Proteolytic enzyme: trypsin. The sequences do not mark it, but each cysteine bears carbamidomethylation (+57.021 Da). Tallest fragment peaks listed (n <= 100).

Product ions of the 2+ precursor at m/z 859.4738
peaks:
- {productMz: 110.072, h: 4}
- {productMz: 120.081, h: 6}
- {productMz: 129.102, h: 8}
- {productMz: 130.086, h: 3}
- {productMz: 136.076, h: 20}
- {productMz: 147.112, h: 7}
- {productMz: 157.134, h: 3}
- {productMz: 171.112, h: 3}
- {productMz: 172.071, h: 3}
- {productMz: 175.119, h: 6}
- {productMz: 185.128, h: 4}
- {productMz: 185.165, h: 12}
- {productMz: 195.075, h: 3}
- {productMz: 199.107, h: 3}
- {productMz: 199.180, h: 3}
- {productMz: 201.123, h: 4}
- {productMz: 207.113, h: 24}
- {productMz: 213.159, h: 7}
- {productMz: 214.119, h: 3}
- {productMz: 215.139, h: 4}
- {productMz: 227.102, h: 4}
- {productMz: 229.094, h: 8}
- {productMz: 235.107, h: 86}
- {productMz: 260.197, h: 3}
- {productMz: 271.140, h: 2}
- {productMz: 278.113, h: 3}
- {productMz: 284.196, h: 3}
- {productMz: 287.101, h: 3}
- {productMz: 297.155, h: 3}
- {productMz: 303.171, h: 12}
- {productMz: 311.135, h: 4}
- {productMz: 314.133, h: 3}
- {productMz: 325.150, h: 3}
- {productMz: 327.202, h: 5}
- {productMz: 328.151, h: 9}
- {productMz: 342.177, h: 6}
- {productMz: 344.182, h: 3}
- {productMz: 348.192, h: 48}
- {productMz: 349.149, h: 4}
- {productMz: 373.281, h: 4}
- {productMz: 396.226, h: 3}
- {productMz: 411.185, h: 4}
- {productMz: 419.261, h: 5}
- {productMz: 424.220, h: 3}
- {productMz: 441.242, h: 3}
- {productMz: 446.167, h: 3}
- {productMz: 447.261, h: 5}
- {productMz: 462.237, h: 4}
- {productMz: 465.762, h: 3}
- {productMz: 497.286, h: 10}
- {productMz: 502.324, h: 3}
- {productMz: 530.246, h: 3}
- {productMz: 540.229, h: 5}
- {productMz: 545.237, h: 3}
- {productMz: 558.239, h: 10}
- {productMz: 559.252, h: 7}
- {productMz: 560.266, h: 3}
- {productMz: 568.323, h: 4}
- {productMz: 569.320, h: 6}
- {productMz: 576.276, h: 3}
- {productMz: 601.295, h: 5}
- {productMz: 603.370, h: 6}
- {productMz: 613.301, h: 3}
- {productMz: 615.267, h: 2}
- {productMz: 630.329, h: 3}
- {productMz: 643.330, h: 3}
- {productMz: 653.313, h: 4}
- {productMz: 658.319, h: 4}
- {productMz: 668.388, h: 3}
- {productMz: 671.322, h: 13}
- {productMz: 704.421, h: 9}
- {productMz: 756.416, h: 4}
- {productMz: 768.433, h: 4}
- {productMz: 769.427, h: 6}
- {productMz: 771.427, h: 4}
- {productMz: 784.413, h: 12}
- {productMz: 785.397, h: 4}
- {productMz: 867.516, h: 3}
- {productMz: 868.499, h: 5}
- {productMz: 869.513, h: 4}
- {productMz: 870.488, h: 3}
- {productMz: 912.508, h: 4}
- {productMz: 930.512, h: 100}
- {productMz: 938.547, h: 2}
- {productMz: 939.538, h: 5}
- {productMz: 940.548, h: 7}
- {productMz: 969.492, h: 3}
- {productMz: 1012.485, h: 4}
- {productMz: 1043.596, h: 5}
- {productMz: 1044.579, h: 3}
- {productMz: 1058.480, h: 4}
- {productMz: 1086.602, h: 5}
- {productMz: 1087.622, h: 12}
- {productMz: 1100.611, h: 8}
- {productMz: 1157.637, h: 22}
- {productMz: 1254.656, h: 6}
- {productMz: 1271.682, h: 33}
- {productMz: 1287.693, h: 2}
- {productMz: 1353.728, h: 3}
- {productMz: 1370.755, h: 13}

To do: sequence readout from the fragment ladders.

Neutral mass 1716.933 Da (precursor m/z 859.4738, 2+).

From the C-terminus, the y series, with water plus one proton (19.018) as its origin:
y1 147.112: +128.094 = K
y2 260.197: +113.085 = L/I
y3 373.281: +113.084 = L/I
y4 502.324: +129.043 = E
y5 603.370: +101.046 = T
y6 704.421: +101.051 = T
y8 930.512: +226.091 = possibly E + P (order not shown)
y9 1043.596: +113.084 = L/I
y10 1100.611: +57.015 = G
y11 1157.637: +57.026 = G
y12 1271.682: +114.045 = N
y13 1370.755: +99.073 = V
Subtracting the last y ion from MH+: 347.19 = residues not identified by this step

b series, N-terminal end first, starting from the mass of a proton (1.007):
b2 235.107: +234.100 = possibly A + Y, or F + S, or H + P (order not shown)
b3 348.192: +113.085 = L/I
b4 447.261: +99.069 = V

From these steps alone: <gap 234.100>LVNGGL<gap 226.091>TTELLK. L = Leu or Ile.

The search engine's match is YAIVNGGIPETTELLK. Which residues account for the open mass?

234.100 = YA (calculated 234.100)
226.091 = PE (calculated 226.095)
Whole peptide: calculated 1716.930 Da, measured 1716.933.

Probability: 99%
What each peak is: 147.112 -> y1, 260.197 -> y2, 373.281 -> y3, 502.324 -> y4, 603.370 -> y5, 704.421 -> y6, 930.512 -> y8, 465.762 -> y8 2+, 1043.596 -> y9, 1100.611 -> y10, 1157.637 -> y11, 1271.682 -> y12, 1370.755 -> y13, 235.107 -> b2, 348.192 -> b3, 447.261 -> b4, 129.102 -> y1-H2O, 130.086 -> y1-NH3, 912.508 -> y8-H2O, 1254.656 -> y12-NH3, 1353.728 -> y13-NH3, 769.427 -> y15-NH3 2+, 601.295 -> b6-NH3, 658.319 -> b7-NH3, 207.113 -> a2, 157.134 -> internal AI-CO, 171.112 -> internal GI, 172.071 -> internal NG, 185.128 -> internal AI, 185.165 -> internal IV-CO, 199.107 -> internal PE-CO, 213.159 -> internal IV, 214.119 -> internal VN, 227.102 -> internal PE, 229.094 -> internal NGG, 271.140 -> internal VNG, 284.196 -> internal AIV, 327.202 -> internal IVN, 328.151 -> internal PET, 342.177 -> internal NGGI, 344.182 -> internal TEL, 558.239 -> internal PETTE, 671.322 -> internal PETTEL, 136.076 -> Imm-Y